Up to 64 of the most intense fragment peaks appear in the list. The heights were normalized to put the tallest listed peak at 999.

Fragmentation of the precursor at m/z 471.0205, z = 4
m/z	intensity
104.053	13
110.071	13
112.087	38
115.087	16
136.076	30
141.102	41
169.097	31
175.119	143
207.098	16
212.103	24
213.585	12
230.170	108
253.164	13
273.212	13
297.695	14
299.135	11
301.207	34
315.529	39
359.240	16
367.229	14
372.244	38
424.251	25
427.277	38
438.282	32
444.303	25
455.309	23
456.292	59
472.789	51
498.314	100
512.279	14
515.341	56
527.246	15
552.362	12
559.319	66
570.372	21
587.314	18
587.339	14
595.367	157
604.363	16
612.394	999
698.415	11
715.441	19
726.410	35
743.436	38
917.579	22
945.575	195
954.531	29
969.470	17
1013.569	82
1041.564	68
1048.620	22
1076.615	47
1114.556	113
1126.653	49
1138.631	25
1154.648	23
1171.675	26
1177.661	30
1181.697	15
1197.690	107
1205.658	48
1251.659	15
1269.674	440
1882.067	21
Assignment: [TMT6plex]-AATNRPNSIDPALRR
Certainty: 99%
Mods: a TMT 6/10/11-plex tag on the N-terminus
Mass error: -0.8 ppm
Share of listed intensity explained: 70%
Bond coverage: 11 of 14
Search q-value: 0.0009
Protein: Transitional endoplasmic reticulum ATPase (VCP, P55072)
Organism: Homo sapiens
Precursor neutral mass: 1880.053 Da
Termini: one end was not made by the enzyme
Annotated peaks: 112.09 -> R-NH3 immonium, 141.10 -> internal PA-CO, 169.10 -> internal PA, 175.12 -> y1, 212.10 -> internal PN, 230.17 -> whole tag, 273.21 -> a1, 299.14 -> internal PNS, 301.21 -> b1, 372.24 -> b2, 427.28 -> y3-NH3, 438.28 -> internal PALR, 444.30 -> y3, 498.31 -> y4-NH3, 512.28 -> b8-H2O²⁺, 515.34 -> y4, 527.25 -> internal PNSID, 587.34 -> b4, 595.37 -> y5-NH3, 612.39 -> y5, 715.44 -> a5, 726.41 -> b5-NH3, 743.44 -> b5, 954.53 -> b7, 1013.57 -> a8, 1041.56 -> b8, 1126.65 -> a9, 1138.63 -> y10, 1154.65 -> b9, 1251.66 -> b10-H2O, 1269.67 -> b10

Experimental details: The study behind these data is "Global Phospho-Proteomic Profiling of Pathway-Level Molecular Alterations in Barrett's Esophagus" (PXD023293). organism=Homo sapiens. The sample: material: esophageal biopsy; multiplexed: Barrett's esophagus, paired adjacent normal and non-Barrett's control biopsies. Protease used: trypsin. Source instrument: Q Exactive HF-X. Fragments with a clear isotope pattern were recalculated as singly charged ions.